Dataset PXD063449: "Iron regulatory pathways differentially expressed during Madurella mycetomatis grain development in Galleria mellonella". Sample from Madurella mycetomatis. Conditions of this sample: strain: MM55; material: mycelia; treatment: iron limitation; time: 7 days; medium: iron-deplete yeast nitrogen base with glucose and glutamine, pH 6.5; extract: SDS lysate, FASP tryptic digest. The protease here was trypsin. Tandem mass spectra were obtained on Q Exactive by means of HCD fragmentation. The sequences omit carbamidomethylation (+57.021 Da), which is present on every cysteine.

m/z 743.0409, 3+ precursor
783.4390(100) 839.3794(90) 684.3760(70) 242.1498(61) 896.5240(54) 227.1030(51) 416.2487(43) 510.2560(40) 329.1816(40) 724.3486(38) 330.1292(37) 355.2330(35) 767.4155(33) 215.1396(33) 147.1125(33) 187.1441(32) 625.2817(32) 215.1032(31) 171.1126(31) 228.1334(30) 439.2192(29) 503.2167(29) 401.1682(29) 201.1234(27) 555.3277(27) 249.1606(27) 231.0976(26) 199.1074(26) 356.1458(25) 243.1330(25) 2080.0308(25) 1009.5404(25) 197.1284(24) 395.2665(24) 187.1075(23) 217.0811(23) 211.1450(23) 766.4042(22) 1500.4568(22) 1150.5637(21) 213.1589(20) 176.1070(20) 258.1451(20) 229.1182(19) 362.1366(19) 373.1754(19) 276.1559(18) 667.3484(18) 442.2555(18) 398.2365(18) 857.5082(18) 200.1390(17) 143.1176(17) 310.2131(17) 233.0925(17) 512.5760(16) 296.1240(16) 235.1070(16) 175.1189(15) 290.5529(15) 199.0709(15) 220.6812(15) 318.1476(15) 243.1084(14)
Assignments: y1 147.1125; y2 276.1559; y3 439.2192; y4 510.2560; y5 625.2817; y6 724.3486; y7 839.3794; b2 200.1390; b5 555.3277; b6 684.3760; b7 783.4390; b8 896.5240; y2-18 258.1451; b6-17 667.3484; b7-17 766.4042; internal DVD 330.1292; internal DVDA 401.1682
Match: KANQLEVLYDTIDVDAYEK, probability 0.99
Share of listed intensity explained: 37% | Cleavages seen: 12 of 18 | Protein: SEC14 cytosolic factor (MMYC01_207015, A0A175VV67) | Protein's organism: Madurella mycetomatis | Precursor neutral mass: 2226.101 Da | Stretches of unproven order: K1-A2, N3-L5, Y9-I12